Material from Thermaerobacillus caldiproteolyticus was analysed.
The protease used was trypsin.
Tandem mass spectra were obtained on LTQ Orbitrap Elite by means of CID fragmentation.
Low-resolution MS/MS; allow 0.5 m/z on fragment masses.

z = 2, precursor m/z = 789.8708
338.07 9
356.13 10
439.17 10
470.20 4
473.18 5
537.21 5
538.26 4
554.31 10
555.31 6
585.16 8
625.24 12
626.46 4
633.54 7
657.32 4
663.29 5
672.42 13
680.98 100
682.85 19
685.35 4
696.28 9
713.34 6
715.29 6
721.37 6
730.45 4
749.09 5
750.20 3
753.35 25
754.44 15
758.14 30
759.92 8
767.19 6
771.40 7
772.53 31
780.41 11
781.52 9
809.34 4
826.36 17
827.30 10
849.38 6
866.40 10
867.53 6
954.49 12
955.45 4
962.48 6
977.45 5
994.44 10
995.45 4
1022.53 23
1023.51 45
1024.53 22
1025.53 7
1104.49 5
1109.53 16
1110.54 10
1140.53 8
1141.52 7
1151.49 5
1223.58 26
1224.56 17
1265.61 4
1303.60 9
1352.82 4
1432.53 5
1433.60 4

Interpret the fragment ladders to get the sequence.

Given a precursor m/z of 789.8708 and a charge of 2+, the neutral mass equals 1577.727 Da.

Here is the y series, read from the C-terminus and starting from water plus a proton (19.018):
y(n) 439.17: +420.15 = a gap, left open
y(n) 625.24: +186.07 = W
y(n) 696.28: +71.04 = A
y(n) 753.35: +57.07 = G
y(n) 866.40: +113.05 = L/I
y(n) 994.44: +128.04 = K/Q
y(n) 1109.53: +115.09 = D
y(n) 1223.58: +114.05 = N
End of the y ladder to MH+: 355.15 = a gap, left open

For the b series, read from the N-terminus and start from a proton (1.007):
b(n) 356.13: +355.12 = a gap, left open
b(n) 470.20: +114.07 = N
b(n) 585.16: +114.96 = D
b(n) 713.34: +128.18 = K/Q
b(n) 826.36: +113.02 = L/I
b(n) 954.49: +128.13 = a gap (could be K/Q, or A + G, in either order)
b(n) 1140.53: +186.04 = W
b(n) 1303.60: +163.07 = Y
b(n) 1432.53: +128.93 = E
Interval from the last b ion to the full peptide (MH+ less H2O): 128.19 = K/Q

So far the sequence reads [355.12]ND(K/Q)LGAWYE(K/Q), with masses in place of the unread parts. Mass does not tell L from I, so L stands for either.

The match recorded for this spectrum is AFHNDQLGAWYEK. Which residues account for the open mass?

- AFH: calculated 355.164, observed 355.12
The peptide's calculated mass is 1577.726 Da.

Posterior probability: 99%
Interpreted peaks:
mz,ion
338.07,b(3)-H2O
356.13,b(3)
439.17,y(3)
470.20,b(4)
585.16,b(5)
625.24,y(4)
680.98,y(11)^2
685.35,a(6)
696.28,y(5)
713.34,b(6)
753.35,y(6)
809.34,b(7)-NH3
826.36,b(7)
827.30,b(7)+i
849.38,y(7)-NH3
866.40,y(7)
867.53,y(7)+i
954.49,b(9)
955.45,b(9)+i
977.45,y(8)-NH3
994.44,y(8)
995.45,y(8)+i
1109.53,y(9)
1110.54,y(9)+i
1140.53,b(10)
1141.52,b(10)+i
1223.58,y(10)
1224.56,y(10)+i
1303.60,b(11)
1432.53,b(12)
1433.60,b(12)+i